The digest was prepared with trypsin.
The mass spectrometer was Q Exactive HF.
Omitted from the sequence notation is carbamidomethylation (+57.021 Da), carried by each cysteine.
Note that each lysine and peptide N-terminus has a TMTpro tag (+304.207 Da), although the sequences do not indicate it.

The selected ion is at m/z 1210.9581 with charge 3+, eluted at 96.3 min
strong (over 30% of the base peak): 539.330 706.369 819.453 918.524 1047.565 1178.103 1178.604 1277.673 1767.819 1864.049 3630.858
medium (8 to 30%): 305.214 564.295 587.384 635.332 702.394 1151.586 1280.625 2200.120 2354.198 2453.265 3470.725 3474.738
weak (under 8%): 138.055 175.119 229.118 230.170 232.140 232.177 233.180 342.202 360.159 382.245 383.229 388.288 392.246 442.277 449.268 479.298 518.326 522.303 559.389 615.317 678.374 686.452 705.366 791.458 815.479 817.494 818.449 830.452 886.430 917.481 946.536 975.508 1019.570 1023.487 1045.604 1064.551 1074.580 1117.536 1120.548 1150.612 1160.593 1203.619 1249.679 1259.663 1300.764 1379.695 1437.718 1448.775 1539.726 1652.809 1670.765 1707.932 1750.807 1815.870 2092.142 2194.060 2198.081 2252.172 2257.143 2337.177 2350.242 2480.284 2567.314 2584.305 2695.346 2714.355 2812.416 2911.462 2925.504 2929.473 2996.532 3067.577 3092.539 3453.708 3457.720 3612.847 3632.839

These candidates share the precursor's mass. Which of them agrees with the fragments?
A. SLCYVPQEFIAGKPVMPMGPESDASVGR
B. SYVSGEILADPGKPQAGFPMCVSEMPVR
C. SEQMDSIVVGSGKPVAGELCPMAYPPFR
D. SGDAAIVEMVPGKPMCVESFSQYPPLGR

Answer D: SGDAAIVEMVPGKPMCVESFSQYPPLGR. The b and y ion matches total 4 for A, 2 for B, 3 for C and 40 for D.

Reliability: 0.99
Fragment assignments: y1 (175.119); y2 (232.140); y4 (442.277); y5 (539.330); y6 (702.394); y7 (830.452); y8 (917.481); y9 (1064.551); y10 (1151.586); y11 (1280.625); y12 (1379.695); y13 (1539.726); y14 (1670.765); y15 (1767.819); y16 (2200.120); y17 (2257.143); y18 (2354.198); y19 (2453.265); y20 (2584.305); y22 (2812.416); y23 (2925.504); y24 (2996.532); y25 (3067.577); b1 (392.246); b2 (449.268); b3 (564.295); b4 (635.332); b5 (706.369); b6 (819.453); b7 (918.524); b8 (1047.565); b9 (1178.604); b10 (1277.673); b13 (1864.049); b15 (2092.142); b16 (2252.172); b18 (2480.284); b19 (2567.314); b22 (2929.473); b23 (3092.539); y5-NH3 (522.303); y15-NH3 (1750.807); y18-NH3 (2337.177); y21-H2O (2695.346); b9-H2O (1160.593); b10-H2O (1259.663); b22-H2O (2911.462); a5 (678.374); a6 (791.458); a8 (1019.570); a9 (1150.612); a10 (1249.679); precursor (3630.858); internal VE (229.118); internal IVE (342.202); internal VEM (360.159); internal PGK (587.384); internal VPGK (686.452); internal PGKPM (815.479); internal PGKPMC (975.508); cleaved tag (305.214)